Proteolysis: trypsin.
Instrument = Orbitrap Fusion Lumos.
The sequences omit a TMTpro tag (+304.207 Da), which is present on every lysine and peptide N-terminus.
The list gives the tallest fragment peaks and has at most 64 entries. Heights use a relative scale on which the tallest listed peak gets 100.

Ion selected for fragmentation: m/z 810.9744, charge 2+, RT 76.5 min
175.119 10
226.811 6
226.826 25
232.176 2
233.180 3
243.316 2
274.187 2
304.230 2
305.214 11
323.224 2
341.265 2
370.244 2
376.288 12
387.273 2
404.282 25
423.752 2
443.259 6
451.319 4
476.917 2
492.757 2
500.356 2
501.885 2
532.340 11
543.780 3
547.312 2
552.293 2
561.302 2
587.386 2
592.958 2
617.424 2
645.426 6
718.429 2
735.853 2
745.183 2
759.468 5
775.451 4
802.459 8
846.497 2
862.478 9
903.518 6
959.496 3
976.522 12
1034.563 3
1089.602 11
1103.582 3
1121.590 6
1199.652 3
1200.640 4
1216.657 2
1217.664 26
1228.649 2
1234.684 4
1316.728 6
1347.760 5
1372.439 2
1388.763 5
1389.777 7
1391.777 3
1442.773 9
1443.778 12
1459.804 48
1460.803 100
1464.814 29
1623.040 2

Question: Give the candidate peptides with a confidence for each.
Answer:
1. VQLNSGMSLIVR (prob. 0.99)

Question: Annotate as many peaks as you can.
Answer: 175.119 y1, 274.187 y2, 305.214 cleaved tag, 370.244 y3-17, 376.288 a1, 387.273 y3, 404.282 b1, 500.356 y4, 532.340 b2, 587.386 y5, 617.424 a3, 645.426 b3, 718.429 y6, 759.468 b4, 775.451 y7, 802.459 parent-17^2, 846.497 b5, 862.478 y8, 903.518 b6, 959.496 y9-17, 976.522 y9, 1034.563 b7, 1089.602 y10, 1103.582 b8-18, 1121.590 b8, 1199.652 y11-18, 1200.640 y11-17, 1216.657 b9-18, 1217.664 y11, 1234.684 b9, 1347.760 b10

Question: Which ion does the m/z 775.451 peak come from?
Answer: The identity of the m/z 775.451 peak is y7: the last 7 residues (GMSLIVR), charge 1+.